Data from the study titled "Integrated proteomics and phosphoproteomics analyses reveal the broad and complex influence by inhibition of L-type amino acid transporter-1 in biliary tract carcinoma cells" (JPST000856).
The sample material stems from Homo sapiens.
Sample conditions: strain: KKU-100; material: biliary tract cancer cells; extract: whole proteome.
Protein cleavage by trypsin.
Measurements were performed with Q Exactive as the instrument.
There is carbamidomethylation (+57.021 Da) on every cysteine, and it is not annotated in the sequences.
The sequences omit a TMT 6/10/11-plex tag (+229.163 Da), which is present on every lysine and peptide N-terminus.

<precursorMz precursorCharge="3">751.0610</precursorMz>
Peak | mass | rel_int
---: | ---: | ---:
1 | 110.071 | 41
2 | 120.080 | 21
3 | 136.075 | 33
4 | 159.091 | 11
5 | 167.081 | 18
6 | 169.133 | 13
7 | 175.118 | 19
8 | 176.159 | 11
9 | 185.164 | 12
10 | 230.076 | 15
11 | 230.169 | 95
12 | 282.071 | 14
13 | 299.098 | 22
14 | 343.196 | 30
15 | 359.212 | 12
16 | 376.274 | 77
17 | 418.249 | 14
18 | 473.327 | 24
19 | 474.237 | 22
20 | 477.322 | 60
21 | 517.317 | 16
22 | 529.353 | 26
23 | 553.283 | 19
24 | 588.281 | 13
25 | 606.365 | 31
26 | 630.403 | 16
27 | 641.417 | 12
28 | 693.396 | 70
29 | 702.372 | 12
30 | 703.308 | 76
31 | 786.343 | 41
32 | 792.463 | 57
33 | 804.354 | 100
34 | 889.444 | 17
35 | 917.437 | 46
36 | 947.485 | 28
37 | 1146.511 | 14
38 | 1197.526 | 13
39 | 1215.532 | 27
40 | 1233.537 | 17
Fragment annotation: 376.274: y1; 477.322: y2; 606.365: y3; 693.396: y4; 792.463: y5; 359.212: b1; 474.237: b2; 588.281: b3; 703.308: b4; 804.354: b5; 917.437: b6; 1146.511: b8; 1233.537: b9; 786.343: b5-H2O; 1215.532: b9-H2O; 889.444: a6; 230.076: internal-DN; 230.169: intact tag
Possible peptides:
- EDNDTINDSLIVSETK, 99%
Formula: C89[13C]8H161N21[15N]2O37 | Calculated monoisotopic mass: 2250.1633 Da | Precursor error: -0.9 ppm | Intensity explained: 65% | Bond coverage: 13 of 15 | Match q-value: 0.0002 | Protein's organism: Homo sapiens | Order not shown by the fragments: N7-D8